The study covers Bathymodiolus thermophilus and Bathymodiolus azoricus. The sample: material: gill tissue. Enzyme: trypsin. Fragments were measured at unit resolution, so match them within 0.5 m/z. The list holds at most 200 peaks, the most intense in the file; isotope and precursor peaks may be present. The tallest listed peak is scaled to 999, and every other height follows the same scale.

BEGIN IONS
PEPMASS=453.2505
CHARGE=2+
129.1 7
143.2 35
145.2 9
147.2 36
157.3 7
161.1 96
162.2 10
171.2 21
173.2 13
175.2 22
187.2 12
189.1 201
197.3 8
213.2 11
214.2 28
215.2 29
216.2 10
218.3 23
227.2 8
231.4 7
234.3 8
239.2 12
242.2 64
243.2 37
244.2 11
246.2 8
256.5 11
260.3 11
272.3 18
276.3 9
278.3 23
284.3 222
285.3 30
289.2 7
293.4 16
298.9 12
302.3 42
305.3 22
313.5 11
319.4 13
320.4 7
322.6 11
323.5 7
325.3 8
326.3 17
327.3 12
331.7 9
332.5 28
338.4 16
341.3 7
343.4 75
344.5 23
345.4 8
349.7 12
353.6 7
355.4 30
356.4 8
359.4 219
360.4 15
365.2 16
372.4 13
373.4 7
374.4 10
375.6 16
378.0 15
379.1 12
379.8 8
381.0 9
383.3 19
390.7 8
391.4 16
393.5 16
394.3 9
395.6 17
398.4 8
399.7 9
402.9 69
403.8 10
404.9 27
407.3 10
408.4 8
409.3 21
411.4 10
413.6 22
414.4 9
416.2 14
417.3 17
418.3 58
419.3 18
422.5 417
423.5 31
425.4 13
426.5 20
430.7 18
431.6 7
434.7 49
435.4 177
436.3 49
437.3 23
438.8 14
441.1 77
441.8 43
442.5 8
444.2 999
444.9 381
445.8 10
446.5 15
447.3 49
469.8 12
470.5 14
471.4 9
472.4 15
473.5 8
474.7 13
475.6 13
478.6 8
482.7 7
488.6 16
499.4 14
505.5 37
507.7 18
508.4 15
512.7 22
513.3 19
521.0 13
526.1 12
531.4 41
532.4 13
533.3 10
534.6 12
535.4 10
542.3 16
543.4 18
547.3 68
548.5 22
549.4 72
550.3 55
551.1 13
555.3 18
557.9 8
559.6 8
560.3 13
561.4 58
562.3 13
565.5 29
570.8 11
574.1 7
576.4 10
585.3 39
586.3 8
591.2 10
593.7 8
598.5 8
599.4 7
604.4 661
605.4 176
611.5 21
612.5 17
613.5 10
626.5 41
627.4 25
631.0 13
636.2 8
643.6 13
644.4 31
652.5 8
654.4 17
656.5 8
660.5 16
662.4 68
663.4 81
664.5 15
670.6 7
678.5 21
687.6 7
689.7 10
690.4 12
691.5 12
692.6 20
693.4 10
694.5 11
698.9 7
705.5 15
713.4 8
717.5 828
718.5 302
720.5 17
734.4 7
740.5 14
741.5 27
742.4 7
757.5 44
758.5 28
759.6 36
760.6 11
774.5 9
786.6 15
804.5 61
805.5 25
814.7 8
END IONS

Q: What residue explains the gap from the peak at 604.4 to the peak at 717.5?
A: The peaks are 113.1 apart, matching leucine or isoleucine (L/I) with residue mass 113.1.

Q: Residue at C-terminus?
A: Lysine, K.

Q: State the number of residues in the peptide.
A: Residues: 9.

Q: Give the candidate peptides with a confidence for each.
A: TSLGESIAK
Estimated confidence: 99%

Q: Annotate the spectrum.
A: 147.2 is y1, 161.1 is a2, 171.2 is b2-H2O, 189.1 is b2, 218.3 is y2, 284.3 is b3-H2O, 302.3 is b3, 359.4 is y7++, 418.3 is y4, 419.3 is y4 13C, 444.2 is precursor-H2O++, 604.4 is y6, 605.4 is y6 13C, 717.5 is y7, 718.5 is y7 13C, 741.5 is b8-H2O, 742.4 is b8-H2O 13C, 759.6 is b8, 760.6 is b8 13C, 804.5 is y8, 805.5 is y8 13C

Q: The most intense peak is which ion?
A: The ion precursor-H2O++ gives the peak at m/z 444.2; it corresponds to the whole peptide after loss of water.

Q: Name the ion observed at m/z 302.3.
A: You are looking at b3 at m/z 302.3, which corresponds to the first 3 residues (TSL), charge 1+.

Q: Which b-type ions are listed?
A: b2, b3 and b8.

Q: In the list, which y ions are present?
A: y1, y2, y4, y6, y7 and y8.